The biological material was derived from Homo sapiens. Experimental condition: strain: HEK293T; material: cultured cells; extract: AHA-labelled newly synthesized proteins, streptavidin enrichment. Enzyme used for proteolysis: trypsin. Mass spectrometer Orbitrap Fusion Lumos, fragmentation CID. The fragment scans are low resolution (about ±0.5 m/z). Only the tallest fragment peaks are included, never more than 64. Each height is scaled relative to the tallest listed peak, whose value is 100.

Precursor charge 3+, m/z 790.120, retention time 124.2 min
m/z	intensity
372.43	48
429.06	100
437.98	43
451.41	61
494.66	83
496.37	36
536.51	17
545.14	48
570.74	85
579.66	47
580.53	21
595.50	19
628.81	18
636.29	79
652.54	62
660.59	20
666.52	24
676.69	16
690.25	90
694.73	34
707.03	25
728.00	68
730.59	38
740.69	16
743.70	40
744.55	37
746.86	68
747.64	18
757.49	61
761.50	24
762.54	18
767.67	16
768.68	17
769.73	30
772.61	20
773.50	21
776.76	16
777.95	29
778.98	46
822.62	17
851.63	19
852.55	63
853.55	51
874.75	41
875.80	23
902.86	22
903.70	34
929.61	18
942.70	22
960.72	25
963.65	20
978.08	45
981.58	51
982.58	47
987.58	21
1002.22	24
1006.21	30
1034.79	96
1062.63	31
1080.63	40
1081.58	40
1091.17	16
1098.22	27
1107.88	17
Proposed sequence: (tmtpro)-AANVTLLTSLVEGEAVHLAR
P(correct): 99%
Formula: C98[13C]7H179N27[15N]2O32 | Theoretical neutral mass: 2367.3446 Da | Share of listed intensity explained: 17% | Bond coverage: 10 of 19 | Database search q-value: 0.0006 | Precursor neutral mass: 2367.338 Da
Fragment annotation:
372.43	48	?
429.06	100	?
437.98	43	?
451.41	61	?
494.66	83	?
496.37	36	y4
536.51	17	?
545.14	48	?
570.74	85	?
579.66	47	?
580.53	21	?
595.50	19	y5
628.81	18	?
636.29	79	?
652.54	62	?
660.59	20	b4
666.52	24	y6
676.69	16	?
690.25	90	?
694.73	34	b11²⁺
707.03	25	?
728.00	68	?
730.59	38	?
740.69	16	?
743.70	40	?
744.55	37	?
746.86	68	?
747.64	18	?
757.49	61	?
761.50	24	b5
762.54	18	?
767.67	16	?
768.68	17	?
769.73	30	?
772.61	20	?
773.50	21	?
776.76	16	?
777.95	29	?
778.98	46	?
822.62	17	?
851.63	19	?
852.55	63	y8
853.55	51	?
874.75	41	b6
875.80	23	b6 M+1
902.86	22	?
903.70	34	?
929.61	18	?
942.70	22	?
960.72	25	?
963.65	20	y9-H2O
978.08	45	?
981.58	51	y9
982.58	47	?
987.58	21	b7
1002.22	24	?
1006.21	30	?
1034.79	96	?
1062.63	31	?
1080.63	40	y10
1081.58	40	?
1091.17	16	?
1098.22	27	?
1107.88	17	?